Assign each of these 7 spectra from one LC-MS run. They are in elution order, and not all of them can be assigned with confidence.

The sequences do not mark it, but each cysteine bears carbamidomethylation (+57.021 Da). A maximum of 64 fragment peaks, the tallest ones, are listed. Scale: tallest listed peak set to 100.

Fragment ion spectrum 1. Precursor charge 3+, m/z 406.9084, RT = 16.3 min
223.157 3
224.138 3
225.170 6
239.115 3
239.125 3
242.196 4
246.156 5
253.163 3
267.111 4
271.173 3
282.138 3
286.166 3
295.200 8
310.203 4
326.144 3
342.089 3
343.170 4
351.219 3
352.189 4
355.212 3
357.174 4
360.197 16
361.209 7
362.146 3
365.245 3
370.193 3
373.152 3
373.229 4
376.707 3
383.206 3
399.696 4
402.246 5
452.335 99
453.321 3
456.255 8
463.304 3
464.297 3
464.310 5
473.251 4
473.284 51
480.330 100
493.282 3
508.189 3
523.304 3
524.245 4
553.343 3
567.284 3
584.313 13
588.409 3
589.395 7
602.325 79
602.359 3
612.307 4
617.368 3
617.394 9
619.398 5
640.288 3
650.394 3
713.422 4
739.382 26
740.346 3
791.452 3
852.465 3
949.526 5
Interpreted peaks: 246.156 y2, 360.197 y3, 473.284 y4, 602.325 y5, 739.382 y6, 370.193 y6++, 852.465 y7, 949.526 y8, 480.330 b4, 617.394 b5, 343.170 y3-NH3, 456.255 y4-NH3, 584.313 y5-H2O, 253.163 b2-NH3, 463.304 b4-NH3, 242.196 a2, 452.335 a4, 589.395 a5, 239.115 HE-CO internal, 267.111 HE internal, 357.174 ELN internal
Best hit: RIPLHELNAR (confidence 0.50) / RLPLHELNAR (confidence 0.50)
The I/L forms fit the peaks equally well.

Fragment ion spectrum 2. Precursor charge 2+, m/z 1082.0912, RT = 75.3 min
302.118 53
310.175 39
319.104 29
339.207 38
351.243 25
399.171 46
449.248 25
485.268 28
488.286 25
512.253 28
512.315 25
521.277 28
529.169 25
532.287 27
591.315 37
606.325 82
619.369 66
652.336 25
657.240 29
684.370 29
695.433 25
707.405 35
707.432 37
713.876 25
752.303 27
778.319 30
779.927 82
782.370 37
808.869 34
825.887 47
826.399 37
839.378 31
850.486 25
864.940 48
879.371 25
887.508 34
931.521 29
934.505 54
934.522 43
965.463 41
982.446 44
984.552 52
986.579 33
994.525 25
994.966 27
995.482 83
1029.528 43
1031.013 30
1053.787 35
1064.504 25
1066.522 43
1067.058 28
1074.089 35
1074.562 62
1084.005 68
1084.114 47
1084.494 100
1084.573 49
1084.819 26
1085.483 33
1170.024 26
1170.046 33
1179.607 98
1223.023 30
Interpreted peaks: 606.325 y6, 887.508 y9, 984.552 y10, 1066.522 b9, 1179.607 b10, 713.876 b13-H2O++, 934.505 b18-H2O++
Best hit: SRPYLFSNTLPPAIVASAMK (confidence 0.60) / anything else (confidence 0.40)

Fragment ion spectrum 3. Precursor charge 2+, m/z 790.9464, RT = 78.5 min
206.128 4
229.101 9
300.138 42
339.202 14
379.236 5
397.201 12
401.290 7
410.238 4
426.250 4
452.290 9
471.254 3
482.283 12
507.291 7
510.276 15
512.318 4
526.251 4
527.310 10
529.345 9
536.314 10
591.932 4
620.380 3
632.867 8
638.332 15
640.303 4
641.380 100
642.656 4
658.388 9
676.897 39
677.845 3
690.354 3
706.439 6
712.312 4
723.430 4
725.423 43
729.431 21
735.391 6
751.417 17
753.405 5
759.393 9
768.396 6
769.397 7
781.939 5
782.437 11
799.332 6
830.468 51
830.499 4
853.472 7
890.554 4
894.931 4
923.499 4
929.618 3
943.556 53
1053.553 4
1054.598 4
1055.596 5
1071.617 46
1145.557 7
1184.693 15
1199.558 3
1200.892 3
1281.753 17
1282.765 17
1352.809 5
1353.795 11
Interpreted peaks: 401.290 y3, 529.345 y4, 658.388 y5, 729.431 y6, 830.468 y7, 943.556 y8, 1071.617 y9, 536.314 y9++, 1184.693 y10, 1281.753 y11, 641.380 y11++, 1352.809 y12, 676.897 y12++, 725.423 y13++, 229.101 b2, 300.138 b3, 510.276 b5, 638.332 b6, 751.417 b7, 923.499 b9, 512.318 y4-NH3, 1054.598 y9-NH3, 527.310 y9-H2O++, 632.867 y11-NH3++, 482.283 a5, 781.939 p-H2O++, 782.437 p-NH3++, 339.202 PIQ internal, 379.236 PAPI internal, 410.238 APIQ internal, 452.290 PIQI internal, 507.291 PAPIQ internal, 620.380 PAPIQI internal, 1055.596 y9-NH3 isotope, 1282.765 y11 isotope
Best hit: MPAPIQITAEQLLR (confidence 0.99)
Modifications: none
Calculated monoisotopic mass: 1579.8756 Da
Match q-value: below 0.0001

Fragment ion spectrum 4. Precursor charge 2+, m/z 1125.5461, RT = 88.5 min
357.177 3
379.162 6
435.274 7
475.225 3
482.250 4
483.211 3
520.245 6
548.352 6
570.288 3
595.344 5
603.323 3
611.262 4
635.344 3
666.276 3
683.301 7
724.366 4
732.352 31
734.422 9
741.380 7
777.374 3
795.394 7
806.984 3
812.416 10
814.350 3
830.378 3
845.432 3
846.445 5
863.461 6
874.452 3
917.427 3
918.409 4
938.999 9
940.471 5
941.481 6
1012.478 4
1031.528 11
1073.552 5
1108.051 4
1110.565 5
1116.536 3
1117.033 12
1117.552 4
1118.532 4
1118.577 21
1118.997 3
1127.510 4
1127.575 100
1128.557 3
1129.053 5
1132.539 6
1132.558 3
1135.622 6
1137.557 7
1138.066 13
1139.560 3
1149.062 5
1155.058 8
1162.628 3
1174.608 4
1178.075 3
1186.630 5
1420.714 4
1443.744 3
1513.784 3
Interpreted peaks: 435.274 y3, 548.352 y4, 734.422 y6, 863.461 y7, 1420.714 y12, 357.177 b3, 520.245 b4, 683.301 b5, 830.378 b6, 846.445 y7-NH3, 1073.552 y9-NH3, 666.276 b5-NH3, 1116.536 p-H2O++, 1117.033 p-NH3++
Best hit: QVEYYFSNENLEADIFLR (confidence 0.90)
Modifications: none
Calculated monoisotopic mass: 2249.0641 Da
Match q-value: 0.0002

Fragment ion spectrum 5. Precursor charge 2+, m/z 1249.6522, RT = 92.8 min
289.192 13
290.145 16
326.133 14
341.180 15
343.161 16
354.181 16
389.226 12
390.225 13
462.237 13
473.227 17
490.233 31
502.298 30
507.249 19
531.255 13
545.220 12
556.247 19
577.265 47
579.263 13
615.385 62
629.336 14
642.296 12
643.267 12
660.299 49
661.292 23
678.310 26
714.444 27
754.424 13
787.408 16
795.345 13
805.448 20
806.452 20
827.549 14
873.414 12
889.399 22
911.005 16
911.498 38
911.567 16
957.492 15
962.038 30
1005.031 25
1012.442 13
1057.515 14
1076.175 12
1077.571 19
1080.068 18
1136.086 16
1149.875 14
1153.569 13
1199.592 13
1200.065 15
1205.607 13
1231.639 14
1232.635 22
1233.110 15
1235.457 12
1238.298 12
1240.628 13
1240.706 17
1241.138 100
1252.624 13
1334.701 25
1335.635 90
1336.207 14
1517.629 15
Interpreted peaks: 290.145 y2, 502.298 y4, 615.385 y5, 714.444 y6, 827.549 y7, 805.448 y14++, 911.005 y16++, 1005.031 y18++, 1136.086 y20++, 343.161 b3, 490.233 b4, 577.265 b5, 678.310 b6, 889.399 b8, 911.567 y8-NH3, 326.133 b3-NH3, 660.299 b6-H2O, 661.292 b6-NH3, 462.237 a4, 1240.628 p-H2O++, 1241.138 p-NH3++
Best hit: QVDFSTPNPNDINQTIVLIVDR (confidence 0.99)
Modifications: none
Calculated monoisotopic mass: 2497.2813 Da
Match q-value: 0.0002

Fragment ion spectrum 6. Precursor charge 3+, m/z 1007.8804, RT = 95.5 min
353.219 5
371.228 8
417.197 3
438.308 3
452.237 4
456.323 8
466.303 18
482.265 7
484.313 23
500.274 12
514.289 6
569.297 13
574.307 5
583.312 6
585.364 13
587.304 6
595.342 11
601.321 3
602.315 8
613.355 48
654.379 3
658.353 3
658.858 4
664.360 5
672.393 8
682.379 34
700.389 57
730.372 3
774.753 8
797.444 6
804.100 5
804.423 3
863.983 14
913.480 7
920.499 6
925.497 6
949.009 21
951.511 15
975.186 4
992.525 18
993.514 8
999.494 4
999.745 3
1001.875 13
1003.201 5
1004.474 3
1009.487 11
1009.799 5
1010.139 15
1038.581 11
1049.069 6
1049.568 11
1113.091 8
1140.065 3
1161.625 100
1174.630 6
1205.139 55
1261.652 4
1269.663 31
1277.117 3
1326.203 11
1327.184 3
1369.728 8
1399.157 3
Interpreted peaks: 574.307 y4, 452.237 y7++, 658.353 y11++, 920.499 y16++, 949.009 y17++, 992.525 y18++, 1049.069 y19++, 1113.091 y20++, 1161.625 y21++, 1205.139 y22++, 1269.663 y23++, 1326.203 y24++, 1369.728 y25++, 913.480 y25+++, 371.228 b4, 484.313 b5, 613.355 b6, 700.389 b7, 797.444 b8, 925.497 b9, 1038.581 b10, 353.219 b4-H2O, 466.303 b5-H2O, 595.342 b6-H2O, 682.379 b7-H2O, 585.364 a6, 672.393 a7, 1001.875 p-H2O+++, 417.197 SLES internal, 658.858 y11++ isotope, 1049.568 y19++ isotope
Best hit: VALSLESPQLSGNPLSIIGELTIDRENR (confidence 0.90)
Modifications: none
Calculated monoisotopic mass: 3020.6142 Da
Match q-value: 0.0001

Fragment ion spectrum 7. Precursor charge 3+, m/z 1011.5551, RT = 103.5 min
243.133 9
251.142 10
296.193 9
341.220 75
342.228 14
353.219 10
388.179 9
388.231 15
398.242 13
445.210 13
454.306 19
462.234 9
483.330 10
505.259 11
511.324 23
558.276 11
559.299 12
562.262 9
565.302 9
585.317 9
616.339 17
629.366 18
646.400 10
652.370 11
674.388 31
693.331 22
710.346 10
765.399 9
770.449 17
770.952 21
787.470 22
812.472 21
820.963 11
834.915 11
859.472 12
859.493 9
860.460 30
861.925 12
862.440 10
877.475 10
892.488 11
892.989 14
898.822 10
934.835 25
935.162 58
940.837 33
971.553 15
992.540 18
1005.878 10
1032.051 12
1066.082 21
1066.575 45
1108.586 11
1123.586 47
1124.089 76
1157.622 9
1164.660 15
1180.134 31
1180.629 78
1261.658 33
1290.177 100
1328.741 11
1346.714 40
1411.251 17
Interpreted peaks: 971.553 y8, 770.449 y13++, 892.488 y15++, 992.540 y17++, 1066.082 y18++, 1123.586 y19++, 1180.134 y20++, 1261.658 y21++, 1290.177 y22++, 1346.714 y23++, 940.837 y24+++, 341.220 b3, 454.306 b4, 511.324 b5, 674.388 b6, 787.470 b7, 483.330 a5, 1005.878 p-NH3+++, 398.242 VQLG internal, 462.234 QLGY internal, 770.952 y13++ isotope, 892.989 y15++ isotope, 1066.575 y18++ isotope, 1124.089 y19++ isotope, 1180.629 y20++ isotope
Best hit: LVQLGYLDFTVEDVRDVVVEIIDNLR (confidence 0.90)
Modifications: none
Calculated monoisotopic mass: 3031.6230 Da
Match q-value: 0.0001

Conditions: Sample origin: Adineta vaga. Protein digestion was performed with trypsin. Spectrometer: timsTOF Pro.